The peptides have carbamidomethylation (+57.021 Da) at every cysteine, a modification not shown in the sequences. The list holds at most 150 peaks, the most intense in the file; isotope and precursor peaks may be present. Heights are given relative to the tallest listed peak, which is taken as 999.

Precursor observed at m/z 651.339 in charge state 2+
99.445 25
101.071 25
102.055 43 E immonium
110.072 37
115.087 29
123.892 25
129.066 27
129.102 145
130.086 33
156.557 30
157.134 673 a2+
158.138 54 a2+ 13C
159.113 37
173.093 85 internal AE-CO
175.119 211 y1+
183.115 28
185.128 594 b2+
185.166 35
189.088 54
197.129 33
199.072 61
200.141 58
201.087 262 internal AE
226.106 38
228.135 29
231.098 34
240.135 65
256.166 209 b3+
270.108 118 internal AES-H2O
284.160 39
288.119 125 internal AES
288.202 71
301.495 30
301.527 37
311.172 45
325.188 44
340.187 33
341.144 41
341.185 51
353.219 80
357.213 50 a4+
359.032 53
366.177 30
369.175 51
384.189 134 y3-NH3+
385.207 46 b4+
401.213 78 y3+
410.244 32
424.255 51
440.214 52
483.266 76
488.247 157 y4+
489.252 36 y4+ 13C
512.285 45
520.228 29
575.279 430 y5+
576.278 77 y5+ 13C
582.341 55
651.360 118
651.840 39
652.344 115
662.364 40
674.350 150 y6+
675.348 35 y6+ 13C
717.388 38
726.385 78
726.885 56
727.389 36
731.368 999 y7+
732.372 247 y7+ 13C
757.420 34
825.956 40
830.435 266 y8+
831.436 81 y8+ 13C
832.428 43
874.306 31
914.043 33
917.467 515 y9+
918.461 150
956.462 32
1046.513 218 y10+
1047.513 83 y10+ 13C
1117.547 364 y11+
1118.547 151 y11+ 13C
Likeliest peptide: AIAESVGVSSPER
Certainty: 99%
Modified residues: none
Calculated monoisotopic mass: 1300.6623 Da
Bonds covered: 10 of 12
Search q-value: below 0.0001

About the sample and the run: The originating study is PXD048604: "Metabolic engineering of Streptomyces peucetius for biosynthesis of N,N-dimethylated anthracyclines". Origin (species): Streptomyces peucetius subsp. caesius. The sample was digested using trypsin. Mass spectrometer: Q Exactive HF. Fragmentation method: HCD.